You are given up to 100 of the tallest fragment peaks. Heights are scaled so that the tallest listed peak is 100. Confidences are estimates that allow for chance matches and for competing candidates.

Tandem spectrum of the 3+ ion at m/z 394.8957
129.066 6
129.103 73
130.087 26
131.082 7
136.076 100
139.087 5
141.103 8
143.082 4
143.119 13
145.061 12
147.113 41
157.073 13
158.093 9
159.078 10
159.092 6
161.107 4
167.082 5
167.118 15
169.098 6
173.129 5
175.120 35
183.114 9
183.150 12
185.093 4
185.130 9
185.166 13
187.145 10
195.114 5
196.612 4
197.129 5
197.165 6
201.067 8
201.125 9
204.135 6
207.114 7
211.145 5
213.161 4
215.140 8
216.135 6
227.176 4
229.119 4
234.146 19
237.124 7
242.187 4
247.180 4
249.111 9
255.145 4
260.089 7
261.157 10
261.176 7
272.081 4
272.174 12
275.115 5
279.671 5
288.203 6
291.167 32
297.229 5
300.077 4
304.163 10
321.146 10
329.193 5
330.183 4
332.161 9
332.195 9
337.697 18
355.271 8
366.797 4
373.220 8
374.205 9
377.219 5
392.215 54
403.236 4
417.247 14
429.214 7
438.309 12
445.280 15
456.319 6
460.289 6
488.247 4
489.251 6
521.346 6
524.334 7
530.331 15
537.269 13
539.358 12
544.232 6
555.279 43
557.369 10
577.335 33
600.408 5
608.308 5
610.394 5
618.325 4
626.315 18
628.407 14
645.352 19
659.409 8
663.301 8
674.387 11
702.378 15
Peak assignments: 147.11 = y1; 234.15 = y2; 291.17 = y3; 392.22 = y4; 196.61 = y4++; 555.28 = y5; 626.32 = y6; 242.19 = b2; 355.27 = b3; 456.32 = b4; 557.37 = b5; 628.41 = b6; 129.10 = y1-H2O; 130.09 = y1-NH3; 216.14 = y2-H2O; 374.21 = y4-H2O; 537.27 = y5-H2O; 608.31 = y6-H2O; 438.31 = b4-H2O; 539.36 = b5-H2O; 610.39 = b6-H2O; 600.41 = a6; 136.08 = imm Y
Hits:
1. KILTTAYTGSK: high
Modified residues: none; Calculated monoisotopic mass: 1181.6656 Da; Precursor mass error: -0.3 ppm; Intensity explained: 44%; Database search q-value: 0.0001; Protein: Uncharacterized protein (CHLRE_09g398700v5, A0A2K3DCZ6); Location: 320-330; Species: Chlamydomonas reinhardtii; Neutral mass: 1181.665 Da; Stretches of unproven order: K1-I2

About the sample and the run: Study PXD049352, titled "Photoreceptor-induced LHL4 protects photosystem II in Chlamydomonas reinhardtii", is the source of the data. Derived from Chlamydomonas reinhardtii. The study examines how the LHC-like protein LHL4, induced by UV-B and blue light photoreceptor signalling in Chlamydomonas reinhardtii, protects photosystem II under light stress. Crosslinking mass spectrometry was applied to LHL4-containing blue native gel bands from thylakoids to map its interaction with monomeric photosystem II core complexes. enzyme=trypsin. The experiment used Orbitrap Exploris 480 as its mass spectrometer.